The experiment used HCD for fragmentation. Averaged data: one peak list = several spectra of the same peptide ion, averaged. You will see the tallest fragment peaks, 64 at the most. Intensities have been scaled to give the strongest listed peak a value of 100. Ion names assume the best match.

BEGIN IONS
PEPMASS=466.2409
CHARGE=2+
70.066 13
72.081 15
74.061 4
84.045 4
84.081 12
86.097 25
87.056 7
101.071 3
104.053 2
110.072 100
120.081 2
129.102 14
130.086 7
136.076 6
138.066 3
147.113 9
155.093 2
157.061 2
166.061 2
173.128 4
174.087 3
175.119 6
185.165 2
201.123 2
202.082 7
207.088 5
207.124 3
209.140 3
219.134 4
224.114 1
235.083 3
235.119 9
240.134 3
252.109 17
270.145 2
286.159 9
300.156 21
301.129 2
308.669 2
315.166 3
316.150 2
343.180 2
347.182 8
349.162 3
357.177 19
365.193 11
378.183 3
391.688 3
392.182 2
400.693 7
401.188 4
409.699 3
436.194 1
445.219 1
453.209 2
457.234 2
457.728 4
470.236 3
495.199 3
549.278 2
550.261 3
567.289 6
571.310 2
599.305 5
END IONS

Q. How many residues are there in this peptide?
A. Peptide length = 8 residues.

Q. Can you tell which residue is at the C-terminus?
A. Leucine or isoleucine (L/I).

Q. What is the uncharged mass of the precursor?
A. In daltons, 930.467, from (m/z − 1.00728) × 2.

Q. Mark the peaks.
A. 70.066 [Imm-P] | 86.097 [Imm-L/I] | 87.056 [Imm-N] | 110.072 [Imm-H] | 174.087 [NS-CO internal] | 201.123 [y(2)-H2O+] | 202.082 [NS internal] | 207.124 [PH-CO internal] | 219.134 [y(2)+] | 224.114 [a(2)+] | 235.083 [b(2)-NH3+] | 235.119 [PH internal] | 252.109 [b(2)+] | 300.156 [b(5)++] | 315.166 [y(3)-H2O+] | 316.150 [y(3)-NH3+] | 347.182 [b(3)-H2O+] | 349.162 [PHN internal] | 357.177 [b(6)++] | 365.193 [b(3)+] | 391.688 [b(7)-H2O++] | 392.182 [b(7)-NH3++] | 400.693 [b(7)++] | 401.188 [b(7)++ M+1] | 436.194 [PHNS internal] | 445.219 [b(4)-NH3+] | 453.209 [y(4)-NH3+] | 457.234 [precursor-H2O++] | 457.728 [precursor-NH3++] | 470.236 [y(4)+] | 549.278 [y(5)-H2O+] | 550.261 [y(5)-NH3+] | 567.289 [y(5)+] | 571.310 [a(5)+] | 599.305 [b(5)+]

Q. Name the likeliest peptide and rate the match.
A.
  HNLPHNSL [99%]

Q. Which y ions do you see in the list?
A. y2, y4 and y5.

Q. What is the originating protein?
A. Fructose-bisphosphate aldolase class 2 (fbaA, P0AB71), residues 253 to 260.

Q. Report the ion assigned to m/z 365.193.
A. m/z: 365.193 | Ion: b(3)+ | Description: the first 3 residues (HNL), charge 1+

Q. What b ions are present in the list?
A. b2, b3, b5, b6 and b7.